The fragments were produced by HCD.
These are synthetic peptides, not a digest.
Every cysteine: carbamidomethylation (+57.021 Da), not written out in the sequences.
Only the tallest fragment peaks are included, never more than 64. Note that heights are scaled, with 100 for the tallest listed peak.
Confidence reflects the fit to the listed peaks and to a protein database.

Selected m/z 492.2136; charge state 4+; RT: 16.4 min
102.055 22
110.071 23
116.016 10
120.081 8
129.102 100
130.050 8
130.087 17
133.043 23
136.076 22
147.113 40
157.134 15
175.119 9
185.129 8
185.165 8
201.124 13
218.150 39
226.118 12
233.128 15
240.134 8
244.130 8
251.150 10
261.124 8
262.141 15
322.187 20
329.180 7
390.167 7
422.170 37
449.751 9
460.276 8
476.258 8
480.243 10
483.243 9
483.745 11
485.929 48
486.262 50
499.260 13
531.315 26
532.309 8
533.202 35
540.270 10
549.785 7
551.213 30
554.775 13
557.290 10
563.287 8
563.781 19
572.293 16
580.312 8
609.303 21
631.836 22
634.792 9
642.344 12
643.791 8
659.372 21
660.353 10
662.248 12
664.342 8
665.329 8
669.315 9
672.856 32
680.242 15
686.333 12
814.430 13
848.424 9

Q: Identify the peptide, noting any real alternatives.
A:
#1 ALHTADKPYECEECDK - very strong

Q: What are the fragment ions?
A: 102.06 is imm E, 110.07 is imm H, 129.10 is y1-H2O, 130.09 is y1-NH3, 133.04 is imm C(cam), 136.08 is imm Y, 147.11 is y1, 157.13 is a2, 185.13 is b2, 244.13 is y2-H2O, 262.14 is y2, 322.19 is b3, 390.17 is internal PYE, 422.17 is y3, 476.26 is b5-H2O, 499.26 is b9(2+), 533.20 is y4-H2O, 551.21 is y4, 554.78 is b10-H2O(2+), 563.78 is b10(2+), 609.30 is b6, 634.79 is b11-H2O(2+), 643.79 is b11(2+), 662.25 is y5-H2O